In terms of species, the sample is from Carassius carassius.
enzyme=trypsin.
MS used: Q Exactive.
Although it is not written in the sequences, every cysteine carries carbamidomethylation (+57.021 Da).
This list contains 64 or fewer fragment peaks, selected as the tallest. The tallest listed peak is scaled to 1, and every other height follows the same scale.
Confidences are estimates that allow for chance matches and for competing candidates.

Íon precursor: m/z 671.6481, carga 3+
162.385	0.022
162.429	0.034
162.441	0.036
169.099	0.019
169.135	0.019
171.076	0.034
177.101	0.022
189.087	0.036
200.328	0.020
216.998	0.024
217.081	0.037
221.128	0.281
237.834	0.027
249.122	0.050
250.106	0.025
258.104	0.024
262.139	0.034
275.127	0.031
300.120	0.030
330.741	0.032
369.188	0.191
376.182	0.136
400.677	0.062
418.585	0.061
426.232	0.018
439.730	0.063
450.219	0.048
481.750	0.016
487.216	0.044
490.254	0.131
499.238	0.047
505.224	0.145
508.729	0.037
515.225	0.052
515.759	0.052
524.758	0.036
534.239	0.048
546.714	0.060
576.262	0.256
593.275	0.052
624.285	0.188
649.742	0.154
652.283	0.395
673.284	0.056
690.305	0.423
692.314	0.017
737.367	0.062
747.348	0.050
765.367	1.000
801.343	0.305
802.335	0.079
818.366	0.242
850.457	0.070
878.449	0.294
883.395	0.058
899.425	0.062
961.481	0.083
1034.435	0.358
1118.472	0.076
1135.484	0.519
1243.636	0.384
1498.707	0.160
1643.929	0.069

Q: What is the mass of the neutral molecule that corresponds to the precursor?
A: Applying (m/z − 1.00728) × 3 yields 2011.922 Da.

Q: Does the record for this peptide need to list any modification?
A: No modifications to list.

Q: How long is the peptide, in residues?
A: It has 17 residues.

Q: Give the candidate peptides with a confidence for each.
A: TFEHHIITSEQNAENDK
Confidence in the match: almost certain

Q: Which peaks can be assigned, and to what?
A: b6+ (765.367), y10+ (1135.484), y6+ (690.305), b5+ (652.283), y9+ (1034.435), y7-NH3+ (801.343), b7+ (878.449), a2+ (221.128), y5+ (576.262), y7+ (818.366), a5+ (624.285), y13+ (1498.707), y4+ (505.224), y3+ (376.182), b8++ (490.254), b8-H2O+ (961.481), a7+ (850.457), b7++ (439.730), y7-H2O++ (400.677), a6+ (737.367), y6-NH3+ (673.284), b4+ (515.225), b6-H2O+ (747.348), b2+ (249.122), y4-H2O+ (487.216), internal-SE (217.081), b9-H2O++ (524.758), internal-TS (189.087), y2+ (262.139), internal-TS-H2O (171.076), internal-HH (275.127)

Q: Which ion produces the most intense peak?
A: You are looking at b6+ at m/z 765.367, which corresponds to the first 6 residues (TFEHHI), charge 1+.

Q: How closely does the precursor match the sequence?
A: Taking 671.6485 as the calculated m/z, the error equals -0.5 ppm.